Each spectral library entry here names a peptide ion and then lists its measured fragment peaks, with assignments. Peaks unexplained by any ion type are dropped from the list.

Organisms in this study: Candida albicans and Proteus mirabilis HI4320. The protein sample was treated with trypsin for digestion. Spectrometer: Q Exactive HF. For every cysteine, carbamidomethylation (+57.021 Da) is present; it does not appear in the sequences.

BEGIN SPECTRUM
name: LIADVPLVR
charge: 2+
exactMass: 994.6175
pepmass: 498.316
(175.119,440) (y1); (199.181,819) (a2); (484.328,441) (y4); (583.396,999) (y5)
(769.448,652) (y7)
END SPECTRUM
Conf.: almost certain

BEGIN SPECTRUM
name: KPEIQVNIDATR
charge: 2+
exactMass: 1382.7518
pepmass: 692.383
(158.093,238) (y1-NH3); (175.119,899) (y1); (226.154,298) (b2); (337.186,546) (b3-H2O)
(340.185,249) (int(PEI)); (347.208,999) (y3); (462.228,301) (y4); (689.353,607) (y6)
(788.430,436) (y7); (916.479,556) (y8); (1029.566,432) (y9); (1158.599,302) (y10)
(1255.655,544) (y11)
END SPECTRUM
Conf.: almost certain